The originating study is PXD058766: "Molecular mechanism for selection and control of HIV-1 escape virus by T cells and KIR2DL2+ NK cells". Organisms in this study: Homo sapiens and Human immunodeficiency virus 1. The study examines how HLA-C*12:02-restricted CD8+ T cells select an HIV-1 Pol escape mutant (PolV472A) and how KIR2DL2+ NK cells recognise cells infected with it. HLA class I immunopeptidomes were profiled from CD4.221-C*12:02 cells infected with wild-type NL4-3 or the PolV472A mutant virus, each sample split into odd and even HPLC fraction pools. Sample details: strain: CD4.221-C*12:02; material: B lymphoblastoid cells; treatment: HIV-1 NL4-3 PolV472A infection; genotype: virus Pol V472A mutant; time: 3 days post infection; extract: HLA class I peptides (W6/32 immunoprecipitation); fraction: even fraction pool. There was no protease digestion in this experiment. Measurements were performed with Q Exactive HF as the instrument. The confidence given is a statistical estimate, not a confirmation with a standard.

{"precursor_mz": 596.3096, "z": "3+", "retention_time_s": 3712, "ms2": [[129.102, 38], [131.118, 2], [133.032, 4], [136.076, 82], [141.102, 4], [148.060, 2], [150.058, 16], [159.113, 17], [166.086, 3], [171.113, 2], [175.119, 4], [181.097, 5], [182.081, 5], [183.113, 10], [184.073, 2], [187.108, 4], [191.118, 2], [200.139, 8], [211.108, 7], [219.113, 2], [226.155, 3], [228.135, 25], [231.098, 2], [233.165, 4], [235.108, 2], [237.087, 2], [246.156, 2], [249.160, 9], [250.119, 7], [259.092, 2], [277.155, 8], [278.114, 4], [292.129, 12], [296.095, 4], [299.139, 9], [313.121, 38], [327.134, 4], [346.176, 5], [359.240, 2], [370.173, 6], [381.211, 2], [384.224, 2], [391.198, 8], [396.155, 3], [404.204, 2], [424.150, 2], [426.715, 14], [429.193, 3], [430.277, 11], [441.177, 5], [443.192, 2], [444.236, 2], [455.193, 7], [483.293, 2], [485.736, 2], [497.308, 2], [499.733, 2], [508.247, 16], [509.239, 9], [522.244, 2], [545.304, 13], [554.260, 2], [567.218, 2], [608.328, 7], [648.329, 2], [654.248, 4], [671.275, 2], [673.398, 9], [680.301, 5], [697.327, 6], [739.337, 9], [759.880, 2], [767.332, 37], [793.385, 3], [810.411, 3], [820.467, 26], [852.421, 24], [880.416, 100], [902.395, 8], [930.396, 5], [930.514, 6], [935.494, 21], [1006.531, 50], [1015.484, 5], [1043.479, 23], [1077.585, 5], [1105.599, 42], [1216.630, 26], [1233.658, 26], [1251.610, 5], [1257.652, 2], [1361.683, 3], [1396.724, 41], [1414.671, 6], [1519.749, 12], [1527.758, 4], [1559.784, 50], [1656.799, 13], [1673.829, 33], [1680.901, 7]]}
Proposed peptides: {"INYYQVADFKDALAR": "almost certain"}
Chemical formula: C82H123N21O24 | Monoisotopic mass: 1785.9050 Da | Precursor error: +1.1 ppm | Matched intensity: 52% | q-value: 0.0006 | Protein's organism: Homo sapiens | Precursor neutral mass: 1785.907 Da | Order taken from the database: none
Ion assignments: imm(Y) = 136.08, internal-VA = 171.11, y(1)+ = 175.12, a(2)+ = 200.14, b(2)-NH3+ = 211.11, b(2)+ = 228.14, y(2)+ = 246.16, internal-NY-CO = 250.12, internal-NY = 278.11, internal-YQ = 292.13, internal-YY-CO = 299.14, internal-YY = 327.13, y(3)+ = 359.24, b(3)+ = 391.20, y(4)+ = 430.28, internal-NYY = 441.18, internal-YYQ = 455.19, y(5)+ = 545.30, b(4)+ = 554.26, y(11)-H2O++ = 608.33, y(6)+ = 673.40, y(7)+ = 820.47, b(7)+ = 852.42, y(8)+ = 935.49, y(9)+ = 1006.53, y(10)+ = 1105.60, y(11)-NH3+ = 1216.63, y(11)+ = 1233.66, y(12)+ = 1396.72, y(13)+ = 1559.78, y(14)-NH3+ = 1656.80, y(14)+ = 1673.83